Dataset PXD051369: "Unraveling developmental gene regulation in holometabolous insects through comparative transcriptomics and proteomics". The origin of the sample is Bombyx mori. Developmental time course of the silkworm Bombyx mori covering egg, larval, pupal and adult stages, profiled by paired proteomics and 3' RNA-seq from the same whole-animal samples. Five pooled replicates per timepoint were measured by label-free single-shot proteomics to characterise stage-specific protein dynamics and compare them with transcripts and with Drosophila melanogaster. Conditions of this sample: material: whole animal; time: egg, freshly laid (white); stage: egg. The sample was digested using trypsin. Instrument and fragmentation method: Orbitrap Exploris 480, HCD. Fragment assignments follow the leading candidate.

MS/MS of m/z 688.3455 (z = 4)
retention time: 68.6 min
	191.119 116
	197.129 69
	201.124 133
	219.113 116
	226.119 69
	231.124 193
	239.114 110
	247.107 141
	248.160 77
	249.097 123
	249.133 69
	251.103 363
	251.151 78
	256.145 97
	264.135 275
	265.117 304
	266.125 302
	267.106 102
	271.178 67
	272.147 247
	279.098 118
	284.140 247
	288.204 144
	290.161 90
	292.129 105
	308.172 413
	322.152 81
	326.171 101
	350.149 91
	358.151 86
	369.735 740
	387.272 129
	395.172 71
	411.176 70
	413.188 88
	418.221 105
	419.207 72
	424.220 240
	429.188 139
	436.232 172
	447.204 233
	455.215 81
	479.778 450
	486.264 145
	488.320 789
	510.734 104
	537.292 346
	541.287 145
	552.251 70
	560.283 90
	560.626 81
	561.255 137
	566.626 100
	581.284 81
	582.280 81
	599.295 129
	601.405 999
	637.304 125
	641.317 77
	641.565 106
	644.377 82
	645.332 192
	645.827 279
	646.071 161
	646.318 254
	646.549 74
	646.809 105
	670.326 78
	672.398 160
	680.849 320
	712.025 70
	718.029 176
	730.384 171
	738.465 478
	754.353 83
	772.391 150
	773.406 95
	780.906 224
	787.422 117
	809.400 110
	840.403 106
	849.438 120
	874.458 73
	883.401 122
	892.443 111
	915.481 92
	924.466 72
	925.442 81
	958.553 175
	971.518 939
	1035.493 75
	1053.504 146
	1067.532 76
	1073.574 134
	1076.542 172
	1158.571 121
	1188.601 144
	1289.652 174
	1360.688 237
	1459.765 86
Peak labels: 288.204: y2, 387.272: y3, 488.320: y4, 601.405: y5, 738.465: y6, 369.735: y6^2+, 958.553: y8, 479.778: y8^2+, 1073.574: y9, 537.292: y9^2+, 1188.601: y10, 1289.652: y11, 645.332: y11^2+, 1360.688: y12, 680.849: y12^2+, 1459.765: y13, 730.384: y13^2+, 780.906: y14^2+, 849.438: y15^2+, 566.626: y15^3+, 1076.542: y19^2+, 718.029: y19^3+, 772.391: y20^3+, 308.172: b2, 436.232: b3, 599.295: b4, 924.466: b7, 1053.504: b8, 271.178: y2-NH3, 1067.532: y19-H2O^2+, 290.161: b2-H2O, 418.221: b3-H2O, 419.207: b3-NH3, 581.284: b4-H2O, 1035.493: b8-H2O, 637.304: b10-H2O^2+, 197.129: int PV, 201.124: int TV, 239.114: int HT, 251.151: int HL, 264.135: int QY-CO, 266.125: int HQ, 292.129: int QY, 326.171: int PVE, 358.151: int GYH, 429.188: int HQY, 455.215: int PVEE
Sequence: [Acetyl]-KHQYPVEEHTVATDDGYHLTVLR - 0.80 / K[Acetyl]HQYPVEEHTVATDDGYHLTVLR - 0.05